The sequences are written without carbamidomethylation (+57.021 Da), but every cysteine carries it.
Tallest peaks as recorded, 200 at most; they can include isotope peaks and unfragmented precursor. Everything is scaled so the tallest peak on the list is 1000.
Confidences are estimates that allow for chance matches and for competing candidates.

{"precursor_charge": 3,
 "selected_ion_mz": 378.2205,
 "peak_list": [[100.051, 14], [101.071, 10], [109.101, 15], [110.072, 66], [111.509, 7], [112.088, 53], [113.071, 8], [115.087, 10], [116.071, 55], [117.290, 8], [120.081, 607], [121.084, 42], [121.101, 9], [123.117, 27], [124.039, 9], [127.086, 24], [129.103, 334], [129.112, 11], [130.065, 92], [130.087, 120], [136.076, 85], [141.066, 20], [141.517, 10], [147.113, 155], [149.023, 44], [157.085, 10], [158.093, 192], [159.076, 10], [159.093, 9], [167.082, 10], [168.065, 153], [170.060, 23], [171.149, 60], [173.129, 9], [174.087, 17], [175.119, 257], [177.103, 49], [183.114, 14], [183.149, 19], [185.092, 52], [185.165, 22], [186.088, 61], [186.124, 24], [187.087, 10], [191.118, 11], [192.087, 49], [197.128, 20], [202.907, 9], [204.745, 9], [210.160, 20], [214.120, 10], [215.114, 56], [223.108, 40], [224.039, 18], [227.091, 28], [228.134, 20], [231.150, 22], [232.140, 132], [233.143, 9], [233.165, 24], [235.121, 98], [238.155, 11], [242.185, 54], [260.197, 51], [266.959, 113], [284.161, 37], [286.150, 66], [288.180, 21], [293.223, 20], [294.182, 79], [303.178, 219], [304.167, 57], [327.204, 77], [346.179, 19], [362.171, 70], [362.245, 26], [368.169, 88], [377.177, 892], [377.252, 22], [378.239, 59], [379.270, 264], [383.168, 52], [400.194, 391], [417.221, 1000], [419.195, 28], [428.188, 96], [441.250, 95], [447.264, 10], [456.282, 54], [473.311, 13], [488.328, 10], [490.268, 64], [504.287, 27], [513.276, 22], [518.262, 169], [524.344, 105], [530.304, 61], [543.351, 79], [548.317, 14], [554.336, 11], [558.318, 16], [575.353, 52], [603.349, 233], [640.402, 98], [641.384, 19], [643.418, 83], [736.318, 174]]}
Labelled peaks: y1 (175.119), y2 (232.140), y3 (303.178), y4 (417.221), y5 (530.304), b2 (242.185), b4 (456.282), b5 (603.349), y1-NH3 (158.093), y2-NH3 (215.114), y3-NH3 (286.150), y4-NH3 (400.194), y5-NH3 (513.276), a5 (575.353), internal-NA (186.088), internal-IN (228.134), internal-VDF (362.171), internal-KVDF (490.268), R-NH3 immonium (112.088), F immonium (120.081), R immonium (129.112), F immonium isotope (121.084), y2 isotope (233.143)
Putative peptide: LKVDFINAGR (confidence 99%)
Modifications: none
Molecular formula: C51H85N15O14
Monoisotopic mass: 1131.6400 Da
Bond coverage: 7 of 9
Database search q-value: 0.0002
Source protein: LolA-like domain-containing protein (Tb09.v1.0650, Q38DP0)
Location: 545-554
Neutral mass: 1131.640 Da
Stretches of unproven order: L1-K2, V3-D4

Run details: The sample was taken from Trypanosoma brucei. Recorded for this sample: material: cells; time: bloodstream form. The sample was digested using trypsin. Recorded on Q Exactive. Peaks come from MaxQuant's processed lists, in which most multiply charged fragments are given as 1+.